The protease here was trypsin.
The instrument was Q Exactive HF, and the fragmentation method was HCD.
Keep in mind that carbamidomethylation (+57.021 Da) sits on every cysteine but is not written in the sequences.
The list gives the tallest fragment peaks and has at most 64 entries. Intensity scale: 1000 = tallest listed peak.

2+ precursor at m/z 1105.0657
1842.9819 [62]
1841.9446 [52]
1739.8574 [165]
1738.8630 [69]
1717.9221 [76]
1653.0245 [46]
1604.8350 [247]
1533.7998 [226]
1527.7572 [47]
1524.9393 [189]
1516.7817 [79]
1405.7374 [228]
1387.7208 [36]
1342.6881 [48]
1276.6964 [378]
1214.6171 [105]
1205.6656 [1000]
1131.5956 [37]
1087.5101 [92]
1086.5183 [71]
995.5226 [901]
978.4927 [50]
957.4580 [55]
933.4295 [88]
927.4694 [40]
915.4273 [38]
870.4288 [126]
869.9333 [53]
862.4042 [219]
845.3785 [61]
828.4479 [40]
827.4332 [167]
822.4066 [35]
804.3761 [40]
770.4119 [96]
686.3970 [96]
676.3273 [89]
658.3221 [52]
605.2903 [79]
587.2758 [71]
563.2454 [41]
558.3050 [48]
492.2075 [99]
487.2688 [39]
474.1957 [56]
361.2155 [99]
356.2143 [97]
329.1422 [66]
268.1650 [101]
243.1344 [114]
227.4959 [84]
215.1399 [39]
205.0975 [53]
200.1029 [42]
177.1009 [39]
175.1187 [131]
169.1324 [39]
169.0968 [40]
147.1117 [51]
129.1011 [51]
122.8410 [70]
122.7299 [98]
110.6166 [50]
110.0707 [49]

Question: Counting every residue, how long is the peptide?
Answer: 22 residues.

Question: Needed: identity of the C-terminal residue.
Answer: R = arginine.

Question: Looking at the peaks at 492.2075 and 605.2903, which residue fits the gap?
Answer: Observed 113.0828, residue mass 113.0841, matched to leucine or isoleucine (L/I).

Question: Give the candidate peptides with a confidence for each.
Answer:
1. GFESALAQEAPIPAGPGALQER - 99%

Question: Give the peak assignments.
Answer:
169.10 → AP internal
175.12 → y1
177.10 → a2
200.10 → AQ internal
205.10 → b2
329.14 → AQE internal
474.20 → b5-H2O
492.21 → b5
587.28 → b6-H2O
605.29 → b6
658.32 → b7-H2O
676.33 → b7
770.41 → y7
827.43 → y8
933.43 → b9
978.49 → y10-NH3
995.52 → y10
1205.67 → y12
1276.70 → y13
1387.72 → y14-H2O
1405.74 → y14
1516.78 → y15-NH3
1533.80 → y15
1604.84 → y16
1717.92 → y17